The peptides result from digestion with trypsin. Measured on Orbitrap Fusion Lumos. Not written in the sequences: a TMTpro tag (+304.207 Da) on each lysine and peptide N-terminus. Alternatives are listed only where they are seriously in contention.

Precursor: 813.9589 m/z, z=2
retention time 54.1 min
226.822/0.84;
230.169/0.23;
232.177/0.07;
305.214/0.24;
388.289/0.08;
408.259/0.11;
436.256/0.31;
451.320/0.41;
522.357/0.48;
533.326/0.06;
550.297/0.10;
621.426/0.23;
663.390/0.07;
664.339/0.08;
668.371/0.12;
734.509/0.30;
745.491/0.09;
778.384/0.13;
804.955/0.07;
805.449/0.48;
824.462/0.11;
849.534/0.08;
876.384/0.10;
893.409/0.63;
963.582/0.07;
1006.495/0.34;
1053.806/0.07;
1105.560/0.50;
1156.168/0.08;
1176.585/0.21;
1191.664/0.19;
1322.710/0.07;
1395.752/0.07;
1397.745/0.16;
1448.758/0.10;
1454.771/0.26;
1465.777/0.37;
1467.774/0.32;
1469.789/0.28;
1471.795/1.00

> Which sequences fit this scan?
MNNNDLVAK
Reliability: 0.99

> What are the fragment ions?
mz,ion
305.214,intact tag
408.259,a1
436.256,b1
451.320,y1
522.357,y2
550.297,b2
621.426,y3
664.339,b3
734.509,y4
778.384,b4
804.955,prec-H2O^2
805.449,prec-NH3^2
849.534,y5
876.384,b5-NH3
893.409,b5
963.582,y6
1006.495,b6
1105.560,b7
1191.664,y8